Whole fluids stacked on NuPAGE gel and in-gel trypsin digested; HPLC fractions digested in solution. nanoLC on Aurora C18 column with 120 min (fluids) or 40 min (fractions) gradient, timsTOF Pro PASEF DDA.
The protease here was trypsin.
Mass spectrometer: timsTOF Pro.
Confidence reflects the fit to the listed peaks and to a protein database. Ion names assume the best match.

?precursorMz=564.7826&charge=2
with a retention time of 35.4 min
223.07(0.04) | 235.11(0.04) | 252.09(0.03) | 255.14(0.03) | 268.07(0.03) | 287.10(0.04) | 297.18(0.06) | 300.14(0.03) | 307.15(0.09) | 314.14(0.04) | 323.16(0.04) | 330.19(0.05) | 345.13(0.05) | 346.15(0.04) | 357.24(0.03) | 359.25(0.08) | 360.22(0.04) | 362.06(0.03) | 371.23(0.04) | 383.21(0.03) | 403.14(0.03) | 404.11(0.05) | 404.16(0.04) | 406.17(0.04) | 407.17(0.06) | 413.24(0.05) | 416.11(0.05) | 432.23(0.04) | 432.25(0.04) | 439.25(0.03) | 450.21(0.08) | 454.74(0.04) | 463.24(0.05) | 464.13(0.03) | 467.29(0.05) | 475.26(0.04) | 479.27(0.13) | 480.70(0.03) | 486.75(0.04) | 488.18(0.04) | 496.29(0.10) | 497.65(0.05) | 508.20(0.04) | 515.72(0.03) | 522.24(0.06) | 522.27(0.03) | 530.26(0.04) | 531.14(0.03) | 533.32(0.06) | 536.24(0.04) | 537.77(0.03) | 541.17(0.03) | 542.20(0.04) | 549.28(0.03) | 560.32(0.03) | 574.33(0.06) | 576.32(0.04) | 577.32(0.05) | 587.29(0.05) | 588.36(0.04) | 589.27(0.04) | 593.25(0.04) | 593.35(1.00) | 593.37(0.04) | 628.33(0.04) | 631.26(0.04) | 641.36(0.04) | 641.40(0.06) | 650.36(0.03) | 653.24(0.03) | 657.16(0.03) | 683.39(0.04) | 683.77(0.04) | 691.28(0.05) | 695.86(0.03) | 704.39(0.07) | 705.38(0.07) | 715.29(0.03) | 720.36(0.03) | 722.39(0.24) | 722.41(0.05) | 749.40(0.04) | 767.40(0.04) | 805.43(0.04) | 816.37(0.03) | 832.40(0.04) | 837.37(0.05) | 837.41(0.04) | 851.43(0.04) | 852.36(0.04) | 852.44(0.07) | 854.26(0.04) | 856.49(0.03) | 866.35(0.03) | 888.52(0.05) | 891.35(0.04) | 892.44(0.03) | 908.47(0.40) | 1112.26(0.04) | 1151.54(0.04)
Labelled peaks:
mz,ion
359.25,y3+ +LAR
496.29,y4+ +H
593.35,y5+ +P
297.18,y5++
722.39,y6+ +E
908.47,y7+ +W
454.74,y7++
407.17,b3+ +GYW
479.27,y4-NH3+
576.32,y5-NH3+
704.39,y6-H2O+
Matches:
1. GYWEPHLAR - 0.98
Modifications: none | Elemental formula: C53H73N15O13 | Precursor mass error: -0.5 ppm | Share of listed intensity explained: 37% | Bonds covered: 5 of 8 | Precursor neutral mass: 1127.551 Da | Stretches of unproven order: G1-Y2, L7-R9